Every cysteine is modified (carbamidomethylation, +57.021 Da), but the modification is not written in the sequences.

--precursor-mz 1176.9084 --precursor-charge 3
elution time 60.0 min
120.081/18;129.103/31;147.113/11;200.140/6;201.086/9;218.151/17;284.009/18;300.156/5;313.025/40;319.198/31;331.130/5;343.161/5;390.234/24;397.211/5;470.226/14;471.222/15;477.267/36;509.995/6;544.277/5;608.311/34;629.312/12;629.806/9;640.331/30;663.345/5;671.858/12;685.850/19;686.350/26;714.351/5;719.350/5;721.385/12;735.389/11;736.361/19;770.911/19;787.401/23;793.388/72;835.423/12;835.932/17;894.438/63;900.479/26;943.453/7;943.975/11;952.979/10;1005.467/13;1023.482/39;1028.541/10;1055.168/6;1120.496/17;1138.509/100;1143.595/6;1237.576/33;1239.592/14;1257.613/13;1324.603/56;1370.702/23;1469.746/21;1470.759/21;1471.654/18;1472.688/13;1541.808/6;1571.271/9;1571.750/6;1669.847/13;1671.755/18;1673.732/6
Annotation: 147.113: y1; 218.151: y2; 319.198: y3; 390.234: y4; 477.267: y5; 608.311: y6; 736.361: y7; 793.388: y8; 894.438: y9; 1023.482: y10; 1138.509: y11; 1237.576: y12; 1324.603: y13; 1471.654: y14; 1671.755: y16; 129.103: y1-18; 200.140: y2-18; 719.350: y7-17; 1005.467: y10-18; 1120.496: y11-18; 201.086: internal-AE; 300.156: internal-EGL; 343.161: internal-DNI; 397.211: internal-PEGL; 470.226: internal-KDPE; 471.222: internal-LQDN; 544.277: internal-PEGLF; 120.081: immonium F
First choice: [Acetyl]-M[Oxidation]AKKDPEGLFLQDNIVAEFSVDETGQMSATAK - probable, 85%
Modified residues: acetylation on the N-terminus and oxidation on M1
Formula: C152H242N38O54S2
Monoisotopic mass: 3527.6800 Da
Mass error: +6.6 ppm
Intensity explained: 59%
Cleavages seen: 15 of 31
Protein: Retinol-binding protein 4 (RBP4, P02753)
Taxon: Homo sapiens

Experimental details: Organism(s): Homo sapiens. The experiment used HCD for fragmentation.